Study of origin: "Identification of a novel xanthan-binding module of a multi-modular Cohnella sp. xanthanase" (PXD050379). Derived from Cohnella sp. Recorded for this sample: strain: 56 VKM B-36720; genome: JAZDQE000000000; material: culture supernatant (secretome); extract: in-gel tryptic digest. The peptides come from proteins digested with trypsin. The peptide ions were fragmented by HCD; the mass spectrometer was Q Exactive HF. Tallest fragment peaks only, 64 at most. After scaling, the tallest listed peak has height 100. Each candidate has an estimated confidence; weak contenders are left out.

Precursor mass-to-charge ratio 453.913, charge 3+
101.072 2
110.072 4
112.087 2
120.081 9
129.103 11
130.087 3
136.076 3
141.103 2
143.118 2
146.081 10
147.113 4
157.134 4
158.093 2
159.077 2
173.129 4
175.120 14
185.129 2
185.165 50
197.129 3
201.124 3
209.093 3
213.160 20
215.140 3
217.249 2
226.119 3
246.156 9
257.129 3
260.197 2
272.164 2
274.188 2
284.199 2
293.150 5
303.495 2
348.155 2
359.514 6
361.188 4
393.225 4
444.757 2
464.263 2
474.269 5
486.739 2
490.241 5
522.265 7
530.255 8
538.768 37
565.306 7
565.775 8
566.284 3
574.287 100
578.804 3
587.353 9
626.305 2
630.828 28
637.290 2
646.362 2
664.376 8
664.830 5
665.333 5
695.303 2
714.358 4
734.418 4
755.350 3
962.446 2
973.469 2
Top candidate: VIAPWRDEAFR, leaning; VLAPWRDEAFR, doubtful
Fragment annotation (best match): 175.120 -> y1 | 393.225 -> y3 | 522.265 -> y4 | 637.290 -> y5 | 490.241 -> y7^2 | 538.768 -> y8^2 | 359.514 -> y8^3 | 574.287 -> y9^2 | 630.828 -> y10^2 | 213.160 -> b2 | 284.199 -> b3 | 158.093 -> y1-17 | 962.446 -> y7-17 | 530.255 -> y8-17^2 | 565.775 -> y9-17^2 | 185.165 -> a2 | 157.134 -> internal IA-28 | 185.129 -> internal IA | 348.155 -> internal EAF | 755.350 -> internal PWRDEA | 112.087 -> imm. R-17 | 120.081 -> imm. F